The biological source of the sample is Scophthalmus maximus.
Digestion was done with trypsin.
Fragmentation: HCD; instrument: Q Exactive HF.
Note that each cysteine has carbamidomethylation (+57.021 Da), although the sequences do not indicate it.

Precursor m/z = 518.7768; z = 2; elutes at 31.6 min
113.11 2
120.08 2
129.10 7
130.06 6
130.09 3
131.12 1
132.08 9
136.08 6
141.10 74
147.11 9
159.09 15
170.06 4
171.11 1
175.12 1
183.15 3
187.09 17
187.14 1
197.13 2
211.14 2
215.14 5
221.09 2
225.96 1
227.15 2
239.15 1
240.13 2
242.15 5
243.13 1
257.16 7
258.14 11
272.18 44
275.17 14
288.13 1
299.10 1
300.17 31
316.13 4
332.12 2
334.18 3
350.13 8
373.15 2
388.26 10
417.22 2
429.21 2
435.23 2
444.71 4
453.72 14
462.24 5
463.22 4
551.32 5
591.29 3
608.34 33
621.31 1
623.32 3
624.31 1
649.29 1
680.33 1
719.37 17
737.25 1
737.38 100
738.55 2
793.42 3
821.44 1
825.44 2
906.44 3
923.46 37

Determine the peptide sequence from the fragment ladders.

Converting the precursor at m/z 518.7768 (2+) to neutral mass gives 1035.539 Da.

Beginning at water plus a proton (19.018), read the y ions from the C-terminus:
y1 147.11: +128.09 = K
y2 275.17: +128.06 = Q
y3 388.26: +113.09 = L/I
y4 551.32: +163.06 = Y
y5 608.34: +57.02 = G
y6 737.38: +129.04 = E
y7 923.46: +186.08 = W
Delta mass, final y ion to intact peptide (MH+): 113.09 = L/I

Series: b; read from: N-terminus; start: a proton (1.007):
b2 300.17: +299.16 = a mass that would fit L/I + W
b3 429.21: +129.04 = E
b5 649.29: +220.08 = a mass that would fit G + Y
Going from the last b ion to the whole peptide (MH+ minus water): 369.25 = residues left unassigned

The spectrum is assigned to LWEGYLQK, calculated mass 1035.539 Da. Telling L from I takes more than these masses.

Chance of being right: 99%
Peaks accounted for:
y1: 147.11
y2: 275.17
y3: 388.26
y4: 551.32
y5: 608.34
y6: 737.38
y7: 923.46
y7^2+: 462.24
b2: 300.17
b3: 429.21
b5: 649.29
y1-18: 129.10
y1-17: 130.09
y2-18: 257.16
y2-17: 258.14
y6-18: 719.37
y7-17: 906.44
y7-17^2+: 453.72
a2: 272.18
a5: 621.31
int GY: 221.09
int LQ: 242.15
int WE-28: 288.13
int WE: 316.13
int EGY-18: 332.12
int GYL: 334.18
int EGY: 350.13
int WEG: 373.15
int EGYL: 463.22
imm Y: 136.08
imm W: 159.09